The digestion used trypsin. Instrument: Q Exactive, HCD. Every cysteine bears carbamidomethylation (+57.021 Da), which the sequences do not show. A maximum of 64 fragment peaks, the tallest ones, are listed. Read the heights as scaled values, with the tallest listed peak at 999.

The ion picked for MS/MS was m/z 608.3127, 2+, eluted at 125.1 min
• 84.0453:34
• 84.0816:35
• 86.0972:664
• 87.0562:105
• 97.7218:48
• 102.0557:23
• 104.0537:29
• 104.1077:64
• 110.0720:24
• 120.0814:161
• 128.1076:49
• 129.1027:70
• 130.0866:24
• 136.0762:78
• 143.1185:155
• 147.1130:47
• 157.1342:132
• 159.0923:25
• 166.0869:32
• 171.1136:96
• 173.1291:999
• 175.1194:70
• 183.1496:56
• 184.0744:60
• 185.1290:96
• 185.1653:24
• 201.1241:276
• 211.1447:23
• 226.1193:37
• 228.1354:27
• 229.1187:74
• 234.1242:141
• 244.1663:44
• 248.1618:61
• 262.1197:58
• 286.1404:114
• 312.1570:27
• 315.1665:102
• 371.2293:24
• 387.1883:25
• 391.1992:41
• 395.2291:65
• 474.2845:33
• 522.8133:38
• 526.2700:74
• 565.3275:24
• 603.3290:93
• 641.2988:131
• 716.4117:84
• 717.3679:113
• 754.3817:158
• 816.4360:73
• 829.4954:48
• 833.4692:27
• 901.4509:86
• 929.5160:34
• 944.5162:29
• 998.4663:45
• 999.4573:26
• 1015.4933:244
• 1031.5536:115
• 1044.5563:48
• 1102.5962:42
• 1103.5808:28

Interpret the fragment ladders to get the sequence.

The precursor's neutral mass is 1214.611 Da, given m/z 608.3127 and charge 2+.

y series (read from the C-terminus; start 19.018, water plus a proton):
y1 147.1130: +128.0952 = K
y2 248.1618: +101.0488 = T
y3 395.2291: +147.0673 = F
y4 526.2700: +131.0409 = M
y5 641.2988: +115.0288 = D
y6 754.3817: +113.0829 = L/I
y7 901.4509: +147.0692 = F
y8 1015.4933: +114.0424 = N
Taking the last y ion from MH+ leaves 200.12 = maybe L/I + S, or T + V; order not shown

Series: b; read from: N-terminus; start: a proton (1.007):
b2 201.1241: +200.1168 = maybe L/I + S, or T + V; order not shown
b3 315.1665: +114.0424 = N

From these steps alone: [200.1168]NFLDMFTK. Read L as L or I.

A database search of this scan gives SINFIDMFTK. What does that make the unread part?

SI weighs 200.116, for the gap of 200.1168.
Total: 1214.601 Da calculated, 1214.611 Da from the precursor.

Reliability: 99%
Fragment assignments: {"immonium K-17": 84.08, "immonium L/I": 86.10, "immonium N": 87.06, "immonium M": 104.05, "immonium F": 120.08, "y1-18": 129.10, "y1-17": 130.09, "y1": 147.11, "a2": 173.13, "b2": 201.12, "int(IN)": 228.14, "int(ID)": 229.12, "int(NF-28)": 234.12, "y2": 248.16, "int(NF)": 262.12, "b3": 315.17, "y3": 395.23, "y4": 526.27, "y5": 641.30, "y6": 754.38, "y7": 901.45, "y8-17": 998.47, "y8": 1015.49}